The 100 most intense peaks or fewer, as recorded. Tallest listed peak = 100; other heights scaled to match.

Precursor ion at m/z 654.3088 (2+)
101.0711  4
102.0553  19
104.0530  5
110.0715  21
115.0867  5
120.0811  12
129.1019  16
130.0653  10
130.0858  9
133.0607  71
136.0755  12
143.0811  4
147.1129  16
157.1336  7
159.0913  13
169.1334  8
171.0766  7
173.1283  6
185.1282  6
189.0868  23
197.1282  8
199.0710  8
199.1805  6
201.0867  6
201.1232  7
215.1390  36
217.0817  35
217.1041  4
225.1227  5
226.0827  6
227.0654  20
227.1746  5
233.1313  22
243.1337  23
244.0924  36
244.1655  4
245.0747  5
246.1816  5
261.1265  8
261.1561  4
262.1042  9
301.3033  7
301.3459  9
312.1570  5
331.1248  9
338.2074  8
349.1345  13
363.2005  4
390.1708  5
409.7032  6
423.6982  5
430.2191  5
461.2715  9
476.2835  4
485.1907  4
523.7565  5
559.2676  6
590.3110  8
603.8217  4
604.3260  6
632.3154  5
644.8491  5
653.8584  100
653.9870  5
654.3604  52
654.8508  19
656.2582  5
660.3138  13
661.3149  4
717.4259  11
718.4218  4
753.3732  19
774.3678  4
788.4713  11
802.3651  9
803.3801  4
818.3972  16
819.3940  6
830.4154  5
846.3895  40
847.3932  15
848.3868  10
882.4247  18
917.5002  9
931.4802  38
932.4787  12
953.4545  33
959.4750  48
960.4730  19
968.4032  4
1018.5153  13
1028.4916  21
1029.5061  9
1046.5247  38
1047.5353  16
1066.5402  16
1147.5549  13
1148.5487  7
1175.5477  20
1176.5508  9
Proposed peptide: AAMRETWLSEN
Chance of being right: 99%
Other candidates: nothing close
Modified residues: none
Mass error: +4.2 ppm
Matched intensity: 36%
Cleavages seen: 8 of 10
Measured neutral mass: 1306.603 Da
Termini: one end was not made by the enzyme
Residues the ladder does not order: M3-R4
Annotated peaks: 102.06 -> E immonium | 104.05 -> M immonium | 115.09 -> a2 | 133.06 -> y1 | 143.08 -> b2 | 159.09 -> W immonium | 244.09 -> y2-H2O | 245.07 -> y2-NH3 | 262.10 -> y2 | 331.12 -> y3-H2O | 349.13 -> y3 | 423.70 -> b7 2+ | 430.22 -> b4 | 523.76 -> b9 2+ | 559.27 -> b5 | 632.32 -> a6 | 660.31 -> b6 | 661.31 -> b6 isotope | 818.40 -> a7 | 819.39 -> a7 isotope | 846.39 -> b7 | 847.39 -> b7 isotope | 931.48 -> a8 | 932.48 -> a8 isotope | 959.48 -> b8 | 960.47 -> b8 isotope | 1028.49 -> b9-H2O | 1147.55 -> a10 | 1148.55 -> a10 isotope | 1175.55 -> b10 | 1176.55 -> b10 isotope

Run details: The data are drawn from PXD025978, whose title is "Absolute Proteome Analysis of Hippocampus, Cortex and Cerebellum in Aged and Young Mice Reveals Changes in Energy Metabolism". Species sampled: Mus musculus. The sample: strain: C57BL/10J; extract: SDS lysate, MED FASP LysC and trypsin digest. Digested with trypsin. These are HCD spectra acquired on Q Exactive HF.